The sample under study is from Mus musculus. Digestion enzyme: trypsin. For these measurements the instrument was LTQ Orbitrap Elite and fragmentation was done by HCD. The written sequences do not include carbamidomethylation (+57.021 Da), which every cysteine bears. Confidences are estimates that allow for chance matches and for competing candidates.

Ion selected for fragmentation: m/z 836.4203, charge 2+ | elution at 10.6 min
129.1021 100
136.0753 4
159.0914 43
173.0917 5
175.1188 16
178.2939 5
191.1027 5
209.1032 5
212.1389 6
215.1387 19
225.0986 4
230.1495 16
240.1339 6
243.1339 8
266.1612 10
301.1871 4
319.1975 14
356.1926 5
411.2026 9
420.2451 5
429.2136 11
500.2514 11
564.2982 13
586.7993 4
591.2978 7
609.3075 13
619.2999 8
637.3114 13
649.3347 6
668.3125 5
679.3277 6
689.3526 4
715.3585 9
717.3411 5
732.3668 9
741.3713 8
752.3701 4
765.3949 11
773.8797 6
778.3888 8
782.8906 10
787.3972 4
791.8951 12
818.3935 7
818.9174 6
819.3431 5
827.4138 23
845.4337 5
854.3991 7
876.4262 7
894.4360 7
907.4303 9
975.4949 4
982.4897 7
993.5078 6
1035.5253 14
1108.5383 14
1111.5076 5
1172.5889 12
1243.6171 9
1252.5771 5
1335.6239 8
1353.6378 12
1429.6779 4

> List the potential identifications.
ELWAHKEVDSGTKTA (0.99)

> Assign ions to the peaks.
159.0914 [immonium W], 173.0917 [y2-H2O], 191.1027 [y2], 209.1032 [internal AH], 212.1389 [internal TK-H2O], 215.1387 [a2], 230.1495 [internal TK], 243.1339 [b2], 266.1612 [internal HK], 301.1871 [y3-H2O], 319.1975 [y3], 411.2026 [b3-H2O], 420.2451 [y4], 429.2136 [b3], 500.2514 [b4], 564.2982 [y6], 586.7993 [y11++], 619.2999 [b5-H2O], 637.3114 [b5], 668.3125 [b12-H2O++], 679.3277 [y7], 715.3585 [y13++], 732.3668 [b13-H2O++], 741.3713 [b13++], 765.3949 [b6], 778.3888 [y8], 782.8906 [b14-H2O++], 791.8951 [b14++], 827.4138 [parent-H2O++], 876.4262 [b7-H2O], 894.4360 [b7], 907.4303 [y9], 975.4949 [b8-H2O], 993.5078 [b8], 1035.5253 [y10], 1108.5383 [b9], 1172.5889 [y11], 1243.6171 [y12], 1252.5771 [b11], 1335.6239 [b12-H2O], 1353.6378 [b12]

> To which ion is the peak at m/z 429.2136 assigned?
m/z 429.2136 corresponds to b3, i.e. the first 3 residues (ELW), charge 1+.

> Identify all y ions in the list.
y2, y3, y4, y6, y7, y8, y9, y10, y11, y12 and y13.